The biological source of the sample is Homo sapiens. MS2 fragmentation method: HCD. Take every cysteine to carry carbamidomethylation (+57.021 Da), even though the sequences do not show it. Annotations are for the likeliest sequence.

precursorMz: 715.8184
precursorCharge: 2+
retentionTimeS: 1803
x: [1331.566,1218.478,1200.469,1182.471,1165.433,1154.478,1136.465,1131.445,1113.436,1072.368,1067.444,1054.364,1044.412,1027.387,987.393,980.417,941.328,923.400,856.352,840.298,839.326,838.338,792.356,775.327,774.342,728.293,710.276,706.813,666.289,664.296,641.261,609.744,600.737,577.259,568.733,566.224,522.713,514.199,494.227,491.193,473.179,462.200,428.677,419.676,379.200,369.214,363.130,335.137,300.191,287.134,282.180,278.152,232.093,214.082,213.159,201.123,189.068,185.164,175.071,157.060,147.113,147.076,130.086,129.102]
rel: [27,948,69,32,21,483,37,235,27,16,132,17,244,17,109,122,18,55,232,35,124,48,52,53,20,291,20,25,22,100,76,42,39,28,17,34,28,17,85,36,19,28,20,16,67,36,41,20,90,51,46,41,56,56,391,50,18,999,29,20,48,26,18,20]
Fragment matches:
* 185.164 = a2
* 1218.478 = y11
* 1154.478 = y11-CH4SO
* 213.159 = b2
* 728.293 = y6
* 1044.412 = y9
* 1131.445 = y10
* 856.352 = y7
* 1067.444 = y10-CH4SO
* 839.326 = y7-NH3
* 980.417 = y9-CH4SO
* 987.393 = y8
* 664.296 = y6-CH4SO
* 300.191 = b3
* 494.227 = y4
* 641.261 = y5
* 1200.469 = y11-H2O
* 379.200 = y3
* 232.093 = int(SSG)
* 214.082 = int(SSG-H2O)
* 923.400 = y8-CH4SO
* 792.356 = y7-CH4SO
* 201.123 = int(IS)
* 838.338 = y7-H2O
* 147.113 = y1
* 282.180 = b3-H2O
* 609.744 = y11^2+
* 278.152 = y2
* 363.130 = int(QSM[+15.9949])
* 600.737 = y11-H2O^2+
* 1136.465 = b11-NH3
* 369.214 = b4-H2O
* 566.224 = y10^2+
* 175.071 = int(SS)
* 522.713 = y9^2+
* 577.259 = y5-CH4SO
* 1113.436 = y10-H2O
* 1331.566 = y12
* 147.076 = int(SS-CO)
* 706.813 = precursor-H2O^2+
* 666.289 = y12^2+
* 428.677 = y7^2+
* 157.060 = int(SS-H2O)
* 129.102 = y1-H2O
* 189.068 = int(GM)
* 130.086 = y1-NH3
* 1027.387 = y9-NH3
* 514.199 = y9-NH3^2+
* 419.676 = y7-H2O^2+
Likeliest peptide: VISSGMQSM[+15.9949]DTMK
Confidence in the match: 99%
Formula: C56H99N15O22S3; Theoretical neutral mass: 1429.6251 Da; Precursor error: -2.0 ppm; Species: Homo sapiens